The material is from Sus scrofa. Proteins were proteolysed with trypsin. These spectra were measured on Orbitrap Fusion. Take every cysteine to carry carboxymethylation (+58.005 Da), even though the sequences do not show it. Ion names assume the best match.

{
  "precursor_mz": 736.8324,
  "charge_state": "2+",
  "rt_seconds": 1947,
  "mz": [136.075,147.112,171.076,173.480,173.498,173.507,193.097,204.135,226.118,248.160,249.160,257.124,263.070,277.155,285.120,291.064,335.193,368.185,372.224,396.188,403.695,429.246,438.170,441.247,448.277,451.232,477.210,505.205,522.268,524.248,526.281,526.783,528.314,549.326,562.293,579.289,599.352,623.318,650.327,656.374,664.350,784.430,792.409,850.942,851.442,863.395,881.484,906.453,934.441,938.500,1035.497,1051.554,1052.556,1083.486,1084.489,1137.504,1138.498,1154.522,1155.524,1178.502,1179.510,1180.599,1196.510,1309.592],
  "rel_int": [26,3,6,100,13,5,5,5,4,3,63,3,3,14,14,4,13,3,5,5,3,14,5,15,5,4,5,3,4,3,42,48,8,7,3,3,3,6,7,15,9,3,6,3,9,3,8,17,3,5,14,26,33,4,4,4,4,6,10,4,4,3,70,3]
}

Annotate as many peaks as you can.
y1+ +K (147.112), y2+ +T (248.160), y3+ +S (335.193), y4+ +I (448.277), y5+ +T (549.326), y6+ +D (664.350), y7+ +Q (792.409), y8+ +N (906.453), y9+ +E (1035.497), y10+ +C (1196.510), y11+ +I (1309.592), b2+ +YI (277.155), b3+ +C (438.170), y10-H2O+ (1178.502), a2+ (249.160), imm(Y) (136.075), y10-H2O+ isotope (1179.510)

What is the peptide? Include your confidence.
YICENQDTISTK
Estimated probability: 99%

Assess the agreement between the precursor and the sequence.
Error +0.1 ppm vs. calculated m/z 736.8323.

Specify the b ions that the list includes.
b2 and b3.